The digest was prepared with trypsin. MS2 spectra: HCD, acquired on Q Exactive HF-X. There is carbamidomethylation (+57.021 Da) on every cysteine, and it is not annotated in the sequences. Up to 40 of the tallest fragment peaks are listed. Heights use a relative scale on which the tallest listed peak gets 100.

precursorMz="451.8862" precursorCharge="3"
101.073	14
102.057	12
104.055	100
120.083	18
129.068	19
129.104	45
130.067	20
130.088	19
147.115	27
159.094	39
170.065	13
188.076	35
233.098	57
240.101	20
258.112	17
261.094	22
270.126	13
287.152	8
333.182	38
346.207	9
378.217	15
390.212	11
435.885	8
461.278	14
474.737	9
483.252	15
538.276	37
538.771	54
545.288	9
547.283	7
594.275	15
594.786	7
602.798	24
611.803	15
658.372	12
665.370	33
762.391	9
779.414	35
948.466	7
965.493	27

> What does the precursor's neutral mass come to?
The value is 1352.637 Da, the product of (m/z − 1.00728) and 3.

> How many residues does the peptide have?
A total of 11 residues.

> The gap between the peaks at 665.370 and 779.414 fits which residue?
Peak-to-peak difference 114.044; matches asparagine (N), residue mass 114.043.

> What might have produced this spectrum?
MEQWNGFKGEK
Confidence: almost certain, 99%

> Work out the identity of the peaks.
y1 (147.115) | y3 (333.182) | y4 (461.278) | y6 (665.370) | y7 (779.414) | y7(2+) (390.212) | y8 (965.493) | y8(2+) (483.252) | y9(2+) (547.283) | y10(2+) (611.803) | b2 (261.094) | y1-18 (129.104) | y1-17 (130.088) | y7-17 (762.391) | y8-17 (948.466) | y8-17(2+) (474.737) | y9-18(2+) (538.276) | y9-17(2+) (538.771) | y10-18(2+) (602.798) | a2 (233.098) | internal-EQ-18 (240.101) | internal-EQ (258.112) | Imm-Q (101.073) | Imm-E (102.057) | Imm-M (104.055) | Imm-F (120.083) | Imm-W (159.094)

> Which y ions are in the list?
y1, y3, y4, y6, y7, y8, y9 and y10.

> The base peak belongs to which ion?
The peak at m/z 104.055 comes from Imm-M, that is, the immonium ion of methionine.

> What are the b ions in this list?
b2.

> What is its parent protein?
Formate acetyltransferase (pflB, A0AAW8RFT6, Carnobacterium divergens), residues 1 to 11.